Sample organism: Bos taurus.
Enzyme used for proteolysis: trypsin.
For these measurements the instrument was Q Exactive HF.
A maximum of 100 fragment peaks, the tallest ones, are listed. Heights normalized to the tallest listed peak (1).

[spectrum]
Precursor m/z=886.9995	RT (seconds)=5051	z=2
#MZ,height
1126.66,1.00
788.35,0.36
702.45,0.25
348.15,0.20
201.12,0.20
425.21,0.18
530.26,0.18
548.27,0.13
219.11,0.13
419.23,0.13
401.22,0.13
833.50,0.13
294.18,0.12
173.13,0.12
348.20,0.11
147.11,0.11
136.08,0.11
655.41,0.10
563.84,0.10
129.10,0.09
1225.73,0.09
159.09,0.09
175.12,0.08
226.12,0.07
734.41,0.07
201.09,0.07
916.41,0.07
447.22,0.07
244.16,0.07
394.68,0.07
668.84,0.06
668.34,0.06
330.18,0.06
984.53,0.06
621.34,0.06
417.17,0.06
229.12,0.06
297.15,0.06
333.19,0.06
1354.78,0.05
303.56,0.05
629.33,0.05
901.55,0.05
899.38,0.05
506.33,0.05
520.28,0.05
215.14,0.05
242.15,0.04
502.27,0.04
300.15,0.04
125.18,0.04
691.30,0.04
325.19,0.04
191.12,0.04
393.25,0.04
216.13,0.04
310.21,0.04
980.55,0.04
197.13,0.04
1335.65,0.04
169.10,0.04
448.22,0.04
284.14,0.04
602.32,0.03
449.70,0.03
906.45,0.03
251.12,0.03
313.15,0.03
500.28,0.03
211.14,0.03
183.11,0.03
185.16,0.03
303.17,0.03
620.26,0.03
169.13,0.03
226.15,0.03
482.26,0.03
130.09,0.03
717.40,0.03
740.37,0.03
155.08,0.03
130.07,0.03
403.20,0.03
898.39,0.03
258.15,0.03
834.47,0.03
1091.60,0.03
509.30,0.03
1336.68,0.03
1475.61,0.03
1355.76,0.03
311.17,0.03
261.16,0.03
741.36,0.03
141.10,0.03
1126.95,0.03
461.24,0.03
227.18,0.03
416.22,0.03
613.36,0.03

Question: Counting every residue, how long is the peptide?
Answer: Number of residues: 16.

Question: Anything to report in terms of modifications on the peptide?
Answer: None.

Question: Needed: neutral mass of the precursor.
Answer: In daltons, 1771.984, from (m/z − 1.00728) × 2.

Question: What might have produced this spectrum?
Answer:
* SIFAEVPQAQPVLVFK (confidence 99%)

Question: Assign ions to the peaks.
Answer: 1126.66 [y10], 702.45 [y6], 201.12 [b2], 425.21 [internal-PQAQ], 530.26 [b5-H2O], 548.27 [b5], 219.11 [internal-FA], 419.23 [b4], 401.22 [b4-H2O], 294.18 [y2], 173.13 [a2], 348.20 [b3], 147.11 [y1], 563.84 [y10^2], 129.10 [y1-H2O], 1225.73 [y11], 226.12 [internal-PQ], 201.09 [internal-AE], 447.22 [internal-FAEV], 330.18 [b3-H2O], 621.34 [internal-PQAQPV], 229.12 [internal-EV], 297.15 [internal-PQA], 1354.78 [y12], 629.33 [b6-H2O], 901.55 [y8], 506.33 [y4], 520.28 [a5], 300.15 [internal-AEV], 325.19 [internal-VPQ], 191.12 [internal-FA-CO], 393.25 [y3], 310.21 [internal-PVL], 197.13 [internal-VP], 183.11 [b2-H2O], 169.13 [internal-VP-CO], 130.09 [y1-NH3], 834.47 [y15-H2O^2], 261.16 [internal-IF], 461.24 [internal-IFAE], 613.36 [y11^2]

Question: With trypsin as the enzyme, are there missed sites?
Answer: Zero missed sites.

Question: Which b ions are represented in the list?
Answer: b2, b3, b4 and b5.

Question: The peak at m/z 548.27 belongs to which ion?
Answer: At m/z 548.27: b5, corresponding to the first 5 residues (SIFAE), charge 1+.

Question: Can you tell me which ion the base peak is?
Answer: The m/z 1126.66 peak is y10, meaning the last 10 residues (PQAQPVLVFK), charge 1+.